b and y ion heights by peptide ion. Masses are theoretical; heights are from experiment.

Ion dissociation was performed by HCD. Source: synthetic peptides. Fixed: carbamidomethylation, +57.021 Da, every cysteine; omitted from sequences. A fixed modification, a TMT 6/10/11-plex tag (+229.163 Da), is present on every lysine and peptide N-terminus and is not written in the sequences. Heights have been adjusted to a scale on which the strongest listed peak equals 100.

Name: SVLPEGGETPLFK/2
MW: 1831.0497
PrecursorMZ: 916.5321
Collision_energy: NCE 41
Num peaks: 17
317.202 85 b1
376.276 34 y1
416.271 100 b2
523.344 25 y2
529.355 50 b3
626.407 1 b4
636.428 3 y3
733.481 37 y4
755.450 5 b5
812.472 2 b6
834.529 6 y5
869.493 2 b7
998.536 4 b8
1020.593 1 y7
1077.614 3 y8
1099.583 2 b9
1303.710 5 y10

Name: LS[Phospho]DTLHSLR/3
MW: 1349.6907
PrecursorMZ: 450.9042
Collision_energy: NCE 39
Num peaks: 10
175.119 43 y1
256.651 71 y4++
288.203 13 y2
313.193 5 y5++
343.254 13 b1
363.716 3 y6++
375.235 98 y3
512.294 100 y4
625.280 5 b3
625.378 11 y5

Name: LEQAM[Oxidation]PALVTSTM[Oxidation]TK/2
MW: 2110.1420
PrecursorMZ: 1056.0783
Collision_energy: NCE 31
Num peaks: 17
343.254 52 b1
376.276 52 y1
472.297 74 b2
477.323 30 y2
600.355 65 b3
624.359 13 y3
671.393 100 b4
725.406 9 y4
812.439 22 y5
818.428 96 b5
913.486 30 y6
986.518 13 b7
1012.555 22 y7
1099.602 17 b8
1125.639 9 y8
1198.670 13 b9
1293.729 30 y10

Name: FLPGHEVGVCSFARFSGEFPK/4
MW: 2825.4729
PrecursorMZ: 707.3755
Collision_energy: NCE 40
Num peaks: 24
237.168 6 y2++
376.276 50 y1
377.239 67 b1
391.232 43 b5++
455.753 34 b6++
473.328 46 y2
490.323 45 b2
505.287 5 b7++
533.798 10 b8++
583.332 3 b9++
587.375 5 b3
620.397 9 y3
644.397 100 b4
751.404 6 y11++
781.456 7 b5
806.461 11 y5
831.419 16 y12++
880.953 7 y13++
893.493 10 y6
909.464 27 y14++
958.998 21 y15++
1023.519 8 y16++
1040.561 7 y7
1661.831 6 y12

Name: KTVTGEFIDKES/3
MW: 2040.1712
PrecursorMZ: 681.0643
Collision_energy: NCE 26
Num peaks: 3
592.350 100 y3
667.908 100 b8++
725.421 100 b9++

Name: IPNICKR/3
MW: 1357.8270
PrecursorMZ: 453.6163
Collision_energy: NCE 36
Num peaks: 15
175.119 20 y1
266.692 3 y2++
343.254 57 b1
346.707 2 y3++
403.249 3 y4++
440.307 1 b2
460.271 2 y5++
508.797 100 y6++
554.350 31 b3
592.865 9 b6++
667.434 6 b4
692.407 2 y3
827.465 2 b5
919.534 2 y5
1016.587 10 y6

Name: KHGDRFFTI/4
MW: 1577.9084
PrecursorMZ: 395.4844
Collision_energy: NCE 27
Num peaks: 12
132.102 16 y1
233.150 4 y2
242.167 3 b2+++
294.218 3 b1++
299.517 1 b4+++
351.550 11 b5+++
362.747 2 b2++
400.573 10 b6+++
448.771 5 b4++
449.596 53 b7+++
483.279 100 b8+++
673.890 2 b7++

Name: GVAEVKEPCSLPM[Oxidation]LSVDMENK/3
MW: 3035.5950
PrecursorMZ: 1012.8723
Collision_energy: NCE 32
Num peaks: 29
287.192 2 b1
376.276 19 y1
386.260 12 b2
457.297 5 b3
490.319 19 y2
521.837 10 b6++
586.358 57 b7++
619.361 10 y3
634.884 5 b8++
685.408 7 b5
704.854 19 y10++
714.900 17 b9++
750.402 29 y4
758.416 55 b10++
814.958 100 b11++
865.429 21 y5
933.454 2 y14++
937.002 10 b13++
964.497 10 y6
993.544 5 b14++
1037.060 2 b15++
1042.666 7 b6
1051.529 17 y7
1086.594 2 b16++
1144.108 5 b17++
1164.613 10 y8
1171.709 12 b7
1408.701 19 y10
1628.908 7 b11